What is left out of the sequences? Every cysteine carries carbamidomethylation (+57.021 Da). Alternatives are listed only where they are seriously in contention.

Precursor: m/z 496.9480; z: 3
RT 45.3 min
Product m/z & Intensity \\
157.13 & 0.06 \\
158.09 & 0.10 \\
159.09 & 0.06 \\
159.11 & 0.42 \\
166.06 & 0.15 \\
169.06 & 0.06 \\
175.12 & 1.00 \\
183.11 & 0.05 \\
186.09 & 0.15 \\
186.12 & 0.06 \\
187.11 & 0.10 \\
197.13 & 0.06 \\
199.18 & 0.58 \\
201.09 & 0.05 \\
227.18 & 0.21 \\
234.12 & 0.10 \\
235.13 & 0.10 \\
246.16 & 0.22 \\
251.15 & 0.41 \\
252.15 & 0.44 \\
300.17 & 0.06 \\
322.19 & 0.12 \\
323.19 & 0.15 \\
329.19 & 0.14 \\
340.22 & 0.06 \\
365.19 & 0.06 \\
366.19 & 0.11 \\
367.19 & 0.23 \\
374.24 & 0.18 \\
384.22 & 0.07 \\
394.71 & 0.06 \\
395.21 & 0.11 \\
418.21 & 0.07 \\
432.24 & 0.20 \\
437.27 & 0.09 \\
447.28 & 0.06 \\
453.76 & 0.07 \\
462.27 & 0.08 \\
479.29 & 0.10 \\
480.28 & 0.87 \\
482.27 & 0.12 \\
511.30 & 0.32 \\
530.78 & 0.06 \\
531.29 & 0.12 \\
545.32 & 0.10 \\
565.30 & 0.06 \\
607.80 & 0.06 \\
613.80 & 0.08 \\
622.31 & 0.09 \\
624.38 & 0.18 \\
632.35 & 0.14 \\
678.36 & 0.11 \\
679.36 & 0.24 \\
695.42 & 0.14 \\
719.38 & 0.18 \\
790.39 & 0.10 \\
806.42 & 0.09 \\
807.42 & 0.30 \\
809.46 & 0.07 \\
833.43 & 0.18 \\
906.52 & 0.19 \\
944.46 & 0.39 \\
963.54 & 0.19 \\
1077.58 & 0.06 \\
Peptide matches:
1. LLANNGPNALHGGLK (confident, 99%)
Modified residues: none; Bond coverage: 10 of 14; Protein: Aldose 1-epimerase (CHLRE_06g262050v5, A8HXA9); Location: 118-132; Species: Chlamydomonas reinhardtii; Measured neutral mass: 1487.822 Da; Residues the ladder does not order: A3-N4, G13-K15
Peak identities:
- y3^2, 159.11
- a2, 199.18
- b2, 227.18
- int(ALH), 322.19
- int(LHGG), 365.19
- y4, 374.24
- y9^2, 453.76
- y10^2, 482.27
- y5, 511.30
- y11-17^2, 530.78
- y6, 624.38
- y7, 695.42
- y8, 809.46
- y9, 906.52
- y10, 963.54
- y11, 1077.58

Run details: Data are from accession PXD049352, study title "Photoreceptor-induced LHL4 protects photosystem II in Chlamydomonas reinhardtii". The sample comes from Chlamydomonas reinhardtii. The digest was prepared with trypsin. Analysis was carried out on Orbitrap Exploris 480.